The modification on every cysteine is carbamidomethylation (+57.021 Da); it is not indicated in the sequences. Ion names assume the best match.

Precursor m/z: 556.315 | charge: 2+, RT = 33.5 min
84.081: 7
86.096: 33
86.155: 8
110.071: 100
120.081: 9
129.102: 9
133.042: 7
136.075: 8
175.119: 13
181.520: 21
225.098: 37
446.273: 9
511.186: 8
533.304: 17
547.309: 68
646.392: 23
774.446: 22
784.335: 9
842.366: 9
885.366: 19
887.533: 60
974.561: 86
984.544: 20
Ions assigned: 175.119 = y(1) +R, 446.273 = y(4) +ASL, 533.304 = y(5) +S, 646.392 = y(6) +L, 774.446 = y(7) +Q, 887.533 = y(8) +L, 974.561 = y(9) +S, 225.098 = b(2) +HS, 547.309 = precursor-H2O^2+, 86.096 = immonium L/I, 110.071 = immonium H
Proposed sequence: HSLQLSASLR
How sure: 99%
Runners-up: none
PTMs: none; Chemical formula: C47H82N16O15; Calculated monoisotopic mass: 1110.6146 Da; Matched intensity: 78%; Cleavages seen: 7 of 9; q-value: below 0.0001; Source protein: Uncharacterized protein (TGME49_276890, A0A125YIQ5); Organism: Toxoplasma gondii; Observed mass: 1110.615 Da

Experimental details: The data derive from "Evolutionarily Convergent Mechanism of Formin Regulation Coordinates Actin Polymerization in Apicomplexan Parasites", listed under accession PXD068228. Sample: Toxoplasma gondii ME49. Proteolytic enzyme: trypsin. Data were collected on Orbitrap Eclipse.